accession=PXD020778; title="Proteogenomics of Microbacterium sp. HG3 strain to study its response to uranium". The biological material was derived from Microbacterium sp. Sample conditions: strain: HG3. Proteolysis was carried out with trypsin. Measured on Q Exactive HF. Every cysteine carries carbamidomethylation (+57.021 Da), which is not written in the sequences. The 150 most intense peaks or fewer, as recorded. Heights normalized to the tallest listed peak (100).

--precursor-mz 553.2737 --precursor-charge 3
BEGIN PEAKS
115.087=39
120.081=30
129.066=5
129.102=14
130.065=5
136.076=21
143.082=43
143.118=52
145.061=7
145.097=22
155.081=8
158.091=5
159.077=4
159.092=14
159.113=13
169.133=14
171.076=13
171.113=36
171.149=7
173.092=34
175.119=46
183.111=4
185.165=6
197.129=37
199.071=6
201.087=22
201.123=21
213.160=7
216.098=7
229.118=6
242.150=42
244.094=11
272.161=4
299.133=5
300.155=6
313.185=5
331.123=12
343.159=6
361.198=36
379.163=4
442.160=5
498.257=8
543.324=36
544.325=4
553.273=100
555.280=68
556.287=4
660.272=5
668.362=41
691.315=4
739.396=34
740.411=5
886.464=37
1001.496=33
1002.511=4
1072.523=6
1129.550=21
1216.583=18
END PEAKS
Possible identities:
- AAVAESGADFAIGHWR 99%
PTMs: none; Precursor mass error: -1.0 ppm; Explained intensity: 74%; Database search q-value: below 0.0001; Measured neutral mass: 1656.799 Da
Assigned peaks: {"115.087": "a2", "120.081": "imm. F", "129.066": "internal GA", "143.082": "b2", "143.118": "internal AV-CO", "145.061": "internal SG", "158.091": "y1-NH3", "159.092": "imm. W", "171.113": "internal AV", "173.092": "internal AE-CO", "175.119": "y1", "201.087": "internal AE", "216.098": "internal SGA", "242.150": "b3", "244.094": "internal GAD", "300.155": "internal VAE", "313.185": "b4", "331.123": "internal SGAD", "361.198": "y2", "498.257": "y3", "553.273": "parent 3+", "555.280": "y4", "556.287": "y4 M+1", "668.362": "y5", "739.396": "y6", "886.464": "y7", "1001.496": "y8", "1072.523": "y9", "1129.550": "y10", "1216.583": "y11"}